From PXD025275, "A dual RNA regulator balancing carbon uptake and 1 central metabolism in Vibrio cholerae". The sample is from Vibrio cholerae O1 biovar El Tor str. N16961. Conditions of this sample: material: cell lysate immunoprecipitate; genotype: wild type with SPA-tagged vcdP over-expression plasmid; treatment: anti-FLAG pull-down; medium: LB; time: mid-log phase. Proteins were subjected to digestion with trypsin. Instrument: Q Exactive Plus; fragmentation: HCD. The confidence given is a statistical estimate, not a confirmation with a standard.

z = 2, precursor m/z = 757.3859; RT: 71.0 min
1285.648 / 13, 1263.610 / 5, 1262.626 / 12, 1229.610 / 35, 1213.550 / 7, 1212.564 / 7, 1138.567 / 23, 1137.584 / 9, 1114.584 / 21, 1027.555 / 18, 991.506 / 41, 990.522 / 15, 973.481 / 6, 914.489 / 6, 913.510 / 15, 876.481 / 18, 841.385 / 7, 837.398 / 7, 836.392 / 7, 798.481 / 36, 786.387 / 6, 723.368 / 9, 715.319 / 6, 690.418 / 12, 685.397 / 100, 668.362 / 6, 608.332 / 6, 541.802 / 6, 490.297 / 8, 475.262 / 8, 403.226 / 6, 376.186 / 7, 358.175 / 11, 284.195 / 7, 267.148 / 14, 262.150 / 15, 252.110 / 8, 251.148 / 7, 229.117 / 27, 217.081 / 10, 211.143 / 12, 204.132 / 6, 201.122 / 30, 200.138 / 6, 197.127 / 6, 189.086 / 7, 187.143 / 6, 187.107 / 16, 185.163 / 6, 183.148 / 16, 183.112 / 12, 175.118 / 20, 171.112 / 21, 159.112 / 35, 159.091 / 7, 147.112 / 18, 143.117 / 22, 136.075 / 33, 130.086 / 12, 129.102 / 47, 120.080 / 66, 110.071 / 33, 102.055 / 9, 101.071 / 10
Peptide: EVFFN[Deamidated]GESITLTR - 80%; else EVFFNGESITLTR isolated at M+1 - 5%
The extra dalton could be deamidation or an isotope peak.
Organism: Vibrio cholerae
Observed mass: 1512.757 Da
Interpreted peaks for the first candidate:
175.118 → y1
490.297 → y4
690.418 → y6
876.481 → y8
991.506 → y9
1138.567 → y10
1285.648 → y11
229.117 → b2
376.186 → b3
973.481 → y9-18
358.175 → b3-18
102.055 → a1
201.122 → a2
120.080 → Imm-F